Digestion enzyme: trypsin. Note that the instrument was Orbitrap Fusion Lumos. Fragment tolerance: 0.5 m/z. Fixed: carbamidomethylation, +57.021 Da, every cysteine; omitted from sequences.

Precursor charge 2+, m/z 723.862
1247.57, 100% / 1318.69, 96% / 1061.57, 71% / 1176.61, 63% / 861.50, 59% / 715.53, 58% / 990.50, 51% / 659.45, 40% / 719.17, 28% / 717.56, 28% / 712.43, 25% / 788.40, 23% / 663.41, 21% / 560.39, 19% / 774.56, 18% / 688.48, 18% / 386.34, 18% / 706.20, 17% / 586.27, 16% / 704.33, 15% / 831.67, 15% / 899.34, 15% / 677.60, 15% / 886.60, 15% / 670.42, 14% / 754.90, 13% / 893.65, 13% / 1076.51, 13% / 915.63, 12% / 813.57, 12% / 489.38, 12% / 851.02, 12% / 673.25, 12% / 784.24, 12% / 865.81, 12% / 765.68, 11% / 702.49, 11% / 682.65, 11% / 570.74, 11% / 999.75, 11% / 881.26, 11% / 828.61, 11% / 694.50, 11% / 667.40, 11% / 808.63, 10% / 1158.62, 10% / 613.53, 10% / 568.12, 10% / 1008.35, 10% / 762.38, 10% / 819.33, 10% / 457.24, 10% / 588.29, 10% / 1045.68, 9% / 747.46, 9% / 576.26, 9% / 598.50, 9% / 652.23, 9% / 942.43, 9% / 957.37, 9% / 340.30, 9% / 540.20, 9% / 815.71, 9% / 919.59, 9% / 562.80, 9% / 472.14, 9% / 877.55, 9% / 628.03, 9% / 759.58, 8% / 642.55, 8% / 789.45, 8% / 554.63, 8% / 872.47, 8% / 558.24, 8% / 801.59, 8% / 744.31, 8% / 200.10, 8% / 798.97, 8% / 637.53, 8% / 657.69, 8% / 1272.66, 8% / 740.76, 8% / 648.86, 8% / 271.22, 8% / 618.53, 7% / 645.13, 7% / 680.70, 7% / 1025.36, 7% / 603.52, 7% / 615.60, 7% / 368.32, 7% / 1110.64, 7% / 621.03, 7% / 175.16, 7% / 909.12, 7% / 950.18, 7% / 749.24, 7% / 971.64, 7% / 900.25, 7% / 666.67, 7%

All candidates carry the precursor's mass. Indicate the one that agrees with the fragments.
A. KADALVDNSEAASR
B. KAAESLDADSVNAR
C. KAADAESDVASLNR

Choice C, KAADAESDVASLNR. Compare the matched b and y ions: 11 for A, 10 for B and 22 for C.

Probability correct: 99%
Interpreted peaks:
1247.57: y12
1318.69: y13
1061.57: y10
1176.61: y11
861.50: y8
990.50: y9
659.45: y6
788.40: b8
560.39: y5
774.56: y7
386.34: b4
586.27: b6
489.38: y4
1158.62: b12
457.24: b5
1045.68: b11
789.45: b8 13C
200.10: b2
1272.66: b13
368.32: b4-H2O
175.16: y1